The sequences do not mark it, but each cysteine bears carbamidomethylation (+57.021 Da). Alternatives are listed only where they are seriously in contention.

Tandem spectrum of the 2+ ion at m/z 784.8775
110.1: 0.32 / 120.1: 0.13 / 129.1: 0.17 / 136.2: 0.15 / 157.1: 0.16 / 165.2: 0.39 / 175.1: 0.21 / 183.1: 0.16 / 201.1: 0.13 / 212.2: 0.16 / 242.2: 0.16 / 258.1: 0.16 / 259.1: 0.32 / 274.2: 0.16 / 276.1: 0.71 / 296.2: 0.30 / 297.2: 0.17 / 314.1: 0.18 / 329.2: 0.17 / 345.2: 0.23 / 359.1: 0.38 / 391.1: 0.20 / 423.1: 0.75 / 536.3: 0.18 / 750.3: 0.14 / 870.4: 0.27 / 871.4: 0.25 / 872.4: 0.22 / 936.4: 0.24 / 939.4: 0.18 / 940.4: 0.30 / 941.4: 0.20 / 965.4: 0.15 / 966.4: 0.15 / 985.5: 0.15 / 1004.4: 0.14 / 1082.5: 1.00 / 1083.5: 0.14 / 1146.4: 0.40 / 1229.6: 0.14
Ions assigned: 175.1 y1, 750.3 y6, 936.4 y8, 1146.4 y10, 276.1 b2, 423.1 b3, 157.1 y1-H2O, 258.1 b2-H2O, 259.1 b2-NH3
ID: M(ox)QFPISVIEDM(ox)AR
Certainty: fairly high
Molecular formula: C67H109N17O22S2; Error: +1.9 ppm; Backbone bonds with an ion: 5 of 12; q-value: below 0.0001; Protein match: Uncharacterized protein (SPN3US_0201, G5DEU4); Protein's organism: Salmonella phage; Residues whose order the peaks leave open: M1-Q2, P4-I5, S6-V7, I8-A12

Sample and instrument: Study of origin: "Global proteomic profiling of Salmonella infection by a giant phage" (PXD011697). The sample was obtained from Salmonella phage SPN3US. Experimental condition: material: cells; medium: M9CA medium with glucose. Peptides were generated by digestion with trypsin. What were the spectra measured on? Orbitrap Fusion Lumos. Fragments were measured at unit resolution, so match them within 0.5 m/z.